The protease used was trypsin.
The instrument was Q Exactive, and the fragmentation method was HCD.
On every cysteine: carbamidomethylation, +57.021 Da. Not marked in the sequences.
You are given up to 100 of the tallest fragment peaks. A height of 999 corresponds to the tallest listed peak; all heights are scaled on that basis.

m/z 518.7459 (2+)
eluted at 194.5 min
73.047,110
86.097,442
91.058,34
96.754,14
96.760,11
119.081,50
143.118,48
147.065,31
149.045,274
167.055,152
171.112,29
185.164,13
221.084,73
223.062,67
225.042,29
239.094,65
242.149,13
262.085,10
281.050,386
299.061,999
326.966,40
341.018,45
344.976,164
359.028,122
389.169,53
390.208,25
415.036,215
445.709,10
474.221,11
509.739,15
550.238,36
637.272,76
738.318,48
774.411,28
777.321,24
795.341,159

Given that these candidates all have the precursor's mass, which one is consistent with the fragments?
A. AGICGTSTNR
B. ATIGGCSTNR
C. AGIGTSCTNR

C, namely AGIGTSCTNR. The number of matched b and y ions is 3 for A, 2 for B and 6 for C.

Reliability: 99%
Explained peaks:
m/z 390.208: y3
m/z 550.238: y4
m/z 637.272: y5
m/z 738.318: y6
m/z 795.341: y7
m/z 242.149: b3
m/z 777.321: y7-H2O
m/z 389.169: y7-H2O 2+
m/z 445.709: y8-H2O 2+
m/z 474.221: y9-H2O 2+
m/z 509.739: precursor-H2O 2+
m/z 86.097: immonium L/I